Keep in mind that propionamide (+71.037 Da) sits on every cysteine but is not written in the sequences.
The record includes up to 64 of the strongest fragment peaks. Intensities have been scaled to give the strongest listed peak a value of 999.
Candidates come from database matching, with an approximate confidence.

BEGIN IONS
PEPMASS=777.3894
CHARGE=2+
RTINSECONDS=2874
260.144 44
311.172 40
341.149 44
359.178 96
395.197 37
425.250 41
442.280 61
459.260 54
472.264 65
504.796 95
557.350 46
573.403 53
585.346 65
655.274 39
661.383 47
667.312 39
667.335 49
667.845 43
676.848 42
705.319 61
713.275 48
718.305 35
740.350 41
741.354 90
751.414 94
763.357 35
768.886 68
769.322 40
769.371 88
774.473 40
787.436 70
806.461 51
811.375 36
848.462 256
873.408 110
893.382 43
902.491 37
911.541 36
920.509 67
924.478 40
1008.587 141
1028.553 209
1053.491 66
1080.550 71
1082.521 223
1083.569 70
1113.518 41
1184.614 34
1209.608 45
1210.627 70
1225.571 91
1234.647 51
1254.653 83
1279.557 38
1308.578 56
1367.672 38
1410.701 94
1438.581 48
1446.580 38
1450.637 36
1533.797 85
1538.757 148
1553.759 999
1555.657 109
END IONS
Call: WDDEPHISASVAVK - fairly high, 90%
PTMs: none | Chemical formula: C69H104N18O23 | Share of listed intensity explained: 29% | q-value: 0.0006 | Residues whose order the peaks leave open: D2-E4, S8-A12, V13-K14
Marked peaks: y10(2+) at 504.80, y7 at 661.38, y8 at 774.47, b7 at 893.38, y9 at 911.54, y10 at 1008.59, y12-18 at 1234.65, b12 at 1308.58, y13 at 1367.67, precursor at 1553.76

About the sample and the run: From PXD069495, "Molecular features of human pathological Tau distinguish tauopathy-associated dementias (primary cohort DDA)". The sample under study is from Homo sapiens. Sample conditions: material: cerebral cortex; clinical group: chronic traumatic encephalopathy; extract: sarkosyl-insoluble fraction. The enzyme used for digestion was trypsin. These spectra were measured on timsTOF Pro.